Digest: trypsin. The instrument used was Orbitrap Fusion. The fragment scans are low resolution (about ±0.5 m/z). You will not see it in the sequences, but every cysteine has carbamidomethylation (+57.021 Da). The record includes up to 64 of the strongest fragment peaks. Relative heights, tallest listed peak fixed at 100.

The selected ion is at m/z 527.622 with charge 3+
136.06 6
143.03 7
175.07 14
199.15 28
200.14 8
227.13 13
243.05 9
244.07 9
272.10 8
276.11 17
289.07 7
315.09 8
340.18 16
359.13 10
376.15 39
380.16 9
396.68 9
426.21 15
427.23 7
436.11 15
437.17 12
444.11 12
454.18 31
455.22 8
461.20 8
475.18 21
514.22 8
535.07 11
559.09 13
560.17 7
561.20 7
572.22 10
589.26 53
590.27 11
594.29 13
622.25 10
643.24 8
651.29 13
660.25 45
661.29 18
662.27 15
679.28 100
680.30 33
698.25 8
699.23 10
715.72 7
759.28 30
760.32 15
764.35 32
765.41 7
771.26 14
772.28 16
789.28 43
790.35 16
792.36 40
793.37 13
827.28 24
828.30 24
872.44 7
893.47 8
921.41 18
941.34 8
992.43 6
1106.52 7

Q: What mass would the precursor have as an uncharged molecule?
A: 1579.844 Da = 3 × (m/z − 1.00728).

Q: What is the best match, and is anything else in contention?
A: SRPIPAGLEANVSNR - near certain, 99%

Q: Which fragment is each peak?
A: 175.07 [y1], 289.07 [y2], 376.15 [y3], 475.18 [y4], 589.26 [y5], 660.25 [y6], 789.28 [y7], 244.07 [b2], 454.18 [b4], 276.11 [b5²⁺], 622.25 [b6], 679.28 [b7], 340.18 [b7²⁺], 792.36 [b8], 396.68 [b8²⁺], 921.41 [b9], 461.20 [b9²⁺], 992.43 [b10], 1106.52 [b11], 359.13 [y3-NH3], 572.22 [y5-NH3], 643.24 [y6-NH3], 771.26 [y7-H2O], 772.28 [y7-NH3], 941.34 [y9-H2O], 436.11 [b4-H2O], 426.21 [a4], 594.29 [a6 or b12-H2O²⁺], 455.22 [b4 M+1], 590.27 [y5 M+1], 680.30 [b7 M+1], 790.35 [y7 M+1], 793.37 [b8 M+1]

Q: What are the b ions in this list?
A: b2, b4, b5, b6, b7, b8, b9, b10 and b11.

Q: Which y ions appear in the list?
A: y1, y2, y3, y4, y5, y6 and y7.

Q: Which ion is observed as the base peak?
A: Ion: b7. m/z: 679.28. Corresponds to the first 7 residues (SRPIPAG), charge 1+.